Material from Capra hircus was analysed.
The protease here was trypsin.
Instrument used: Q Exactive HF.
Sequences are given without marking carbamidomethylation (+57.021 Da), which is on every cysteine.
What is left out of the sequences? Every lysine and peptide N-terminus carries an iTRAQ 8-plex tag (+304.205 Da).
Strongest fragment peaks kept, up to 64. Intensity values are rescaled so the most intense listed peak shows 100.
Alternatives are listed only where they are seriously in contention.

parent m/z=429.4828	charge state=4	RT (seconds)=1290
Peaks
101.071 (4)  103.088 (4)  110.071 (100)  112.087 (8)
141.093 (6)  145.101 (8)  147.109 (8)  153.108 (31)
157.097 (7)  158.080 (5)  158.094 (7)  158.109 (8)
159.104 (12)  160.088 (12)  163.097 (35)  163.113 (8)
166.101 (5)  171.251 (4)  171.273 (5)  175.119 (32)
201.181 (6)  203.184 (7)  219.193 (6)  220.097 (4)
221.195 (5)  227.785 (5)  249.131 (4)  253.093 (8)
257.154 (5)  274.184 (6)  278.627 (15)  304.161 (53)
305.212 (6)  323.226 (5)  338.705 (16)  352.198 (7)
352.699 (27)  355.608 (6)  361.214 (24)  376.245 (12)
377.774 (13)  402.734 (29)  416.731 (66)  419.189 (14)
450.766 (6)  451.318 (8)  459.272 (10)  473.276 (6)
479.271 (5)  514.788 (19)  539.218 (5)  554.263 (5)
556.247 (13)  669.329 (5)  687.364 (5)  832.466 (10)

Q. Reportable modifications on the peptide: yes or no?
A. No, none to report.

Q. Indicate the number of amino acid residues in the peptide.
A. Residue count: 11.

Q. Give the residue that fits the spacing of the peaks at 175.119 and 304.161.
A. With a residue mass of 129.043, glutamate (E) matches the gap of 129.042.

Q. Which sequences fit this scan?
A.
1) RNEQLTLHDER	high, 99%

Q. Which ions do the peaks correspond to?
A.
101.07 imm(Q)
110.07 imm(H)
112.09 imm(R-NH3)
158.09 y1-NH3
175.12 y1
253.09 internal HD
278.63 y4++
304.16 y2
305.21 cleaved tag
352.20 internal TLH
352.70 b3++
416.73 b4++
419.19 y3
473.28 b5++
514.79 b6-H2O++
539.22 y4-NH3
556.25 y4
669.33 y5
687.36 b3-NH3
832.47 b4

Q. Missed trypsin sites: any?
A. 1 (after R1).

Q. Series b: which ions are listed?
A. b3, b4 and b5.

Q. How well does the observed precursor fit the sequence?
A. The calculated m/z equals 429.4839; accordingly, the error equals -2.6 ppm.